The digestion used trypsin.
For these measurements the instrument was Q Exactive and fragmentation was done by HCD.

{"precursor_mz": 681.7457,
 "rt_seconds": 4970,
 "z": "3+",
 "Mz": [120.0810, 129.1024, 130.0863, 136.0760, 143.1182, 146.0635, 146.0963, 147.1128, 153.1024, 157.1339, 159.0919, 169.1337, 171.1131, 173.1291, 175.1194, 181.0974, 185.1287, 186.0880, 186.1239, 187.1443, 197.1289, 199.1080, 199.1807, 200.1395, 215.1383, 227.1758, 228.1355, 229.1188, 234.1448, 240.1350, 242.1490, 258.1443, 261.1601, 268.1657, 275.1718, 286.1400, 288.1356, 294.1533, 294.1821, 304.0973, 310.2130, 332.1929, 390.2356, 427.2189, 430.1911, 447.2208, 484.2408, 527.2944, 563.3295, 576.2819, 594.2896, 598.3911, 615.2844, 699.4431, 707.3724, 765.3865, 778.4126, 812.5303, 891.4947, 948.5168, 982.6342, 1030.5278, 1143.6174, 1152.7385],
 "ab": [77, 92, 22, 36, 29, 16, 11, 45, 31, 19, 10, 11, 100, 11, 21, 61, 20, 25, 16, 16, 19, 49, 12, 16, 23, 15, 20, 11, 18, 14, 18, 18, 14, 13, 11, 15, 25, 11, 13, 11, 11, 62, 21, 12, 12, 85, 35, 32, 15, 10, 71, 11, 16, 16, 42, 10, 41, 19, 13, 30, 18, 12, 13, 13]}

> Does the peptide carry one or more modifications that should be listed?
No, none.

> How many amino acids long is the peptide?
20 residues in total.

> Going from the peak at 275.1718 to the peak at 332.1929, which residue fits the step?
Observed 57.0211, residue mass 57.0215, matched to glycine (G).

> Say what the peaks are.
y1 147.1128 | y2 275.1718 | y3 332.1929 | y4 447.2208 | y5 594.2896 | y6 707.3724 | y7 778.4126 | y8 891.4947 | y9 948.5168 | b2 200.1395 | b6 598.3911 | b7 699.4431 | b8 812.5303 | b10 982.6342 | b12 1152.7385 | y1-H2O 129.1024 | y1-NH3 130.0863 | y2-NH3 258.1443 | y4-NH3 430.1911 | y5-H2O 576.2819 | internal GLG 228.1355 | internal GLA 242.1490 | imm F 120.0810

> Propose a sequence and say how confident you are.
AKLTALTLLGLGLALFDGQK (0.99)